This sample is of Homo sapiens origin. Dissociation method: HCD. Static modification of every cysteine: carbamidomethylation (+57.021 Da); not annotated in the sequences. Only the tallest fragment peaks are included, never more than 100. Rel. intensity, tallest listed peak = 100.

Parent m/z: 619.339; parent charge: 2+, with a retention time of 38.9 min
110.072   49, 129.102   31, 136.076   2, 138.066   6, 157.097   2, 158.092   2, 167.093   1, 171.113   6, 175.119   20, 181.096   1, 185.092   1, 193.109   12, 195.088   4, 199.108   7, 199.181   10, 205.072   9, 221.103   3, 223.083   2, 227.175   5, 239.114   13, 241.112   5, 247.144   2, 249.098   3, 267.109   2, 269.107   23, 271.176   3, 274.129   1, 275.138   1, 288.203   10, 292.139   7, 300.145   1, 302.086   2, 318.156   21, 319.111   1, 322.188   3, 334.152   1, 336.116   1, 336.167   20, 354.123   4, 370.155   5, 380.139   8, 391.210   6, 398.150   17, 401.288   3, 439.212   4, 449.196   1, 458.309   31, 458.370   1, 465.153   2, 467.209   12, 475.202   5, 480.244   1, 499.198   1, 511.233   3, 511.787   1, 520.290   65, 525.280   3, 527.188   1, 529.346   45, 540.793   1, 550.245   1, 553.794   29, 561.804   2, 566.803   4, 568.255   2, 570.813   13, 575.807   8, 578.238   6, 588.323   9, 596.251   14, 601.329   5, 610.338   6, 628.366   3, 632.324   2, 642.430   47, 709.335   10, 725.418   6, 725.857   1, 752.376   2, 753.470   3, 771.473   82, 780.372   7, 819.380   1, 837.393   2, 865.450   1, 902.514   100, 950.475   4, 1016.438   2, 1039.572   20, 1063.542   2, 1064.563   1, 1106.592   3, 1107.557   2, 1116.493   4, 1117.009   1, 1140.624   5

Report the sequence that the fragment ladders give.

For precursor m/z 619.339 and charge 2+: neutral mass 1236.663 Da.

y ladder, starting at 19.018 for water plus a proton, read from the C-terminus:
y1 175.119: +156.101 = R
y2 288.203: +113.084 = L/I
y3 401.288: +113.085 = L/I
y4 458.309: +57.021 = G
y5 529.346: +71.037 = A
y6 642.430: +113.084 = L/I
y7 771.473: +129.043 = E
y8 902.514: +131.041 = M
y9 1039.572: +137.058 = H
y10 1140.624: +101.052 = T
Delta (MH+ - last y): 97.05 = P

b ions: N-terminus first, starting mass one proton (1.007):
b2 199.108: +198.101 = a mass that would fit P + T
b3 336.167: +137.059 = H
b4 467.209: +131.042 = M
b5 596.251: +129.042 = E
b6 709.335: +113.084 = L/I
b7 780.372: +71.037 = A
b8 837.393: +57.021 = G
b9 950.475: +113.082 = L/I
How far from the last b ion to MH+ minus water? 269.19 = a mass that would fit L/I + R

The matched peptide reads PTHMEIAGLLR and has a calculated mass of 1236.665 Da. These steps cannot tell L from I.

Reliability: firm, 99%
Peak labels:
- Imm-H, 110.072
- y1-NH3, 158.092
- a2, 171.113
- y1, 175.119
- b2-H2O, 181.096
- b2, 199.108
- internal LL-CO, 199.181
- internal TH-H2O, 221.103
- internal LL, 227.175
- internal TH, 239.114
- internal HM-CO, 241.112
- internal HM, 269.107
- y2-NH3, 271.176
- y2, 288.203
- b3-H2O, 318.156
- b3, 336.167
- internal THM, 370.155
- internal HME-H2O, 380.139
- internal HME, 398.150
- y3, 401.288
- a4, 439.212
- b4-H2O, 449.196
- y4, 458.309
- b4, 467.209
- internal THME, 499.198
- internal HMEI, 511.233
- y9++, 520.290
- y5, 529.346
- y10-H2O++, 561.804
- a5, 568.255
- y10++, 570.813
- b5-H2O, 578.238
- b5, 596.251
- parent-H2O++, 610.338
- y6, 642.430
- b6, 709.335
- a7, 752.376
- y7-H2O, 753.470
- y7, 771.473
- b7, 780.372
- b8-H2O, 819.380
- b8, 837.393
- y8, 902.514
- b9, 950.475
- y9, 1039.572
- y10, 1140.624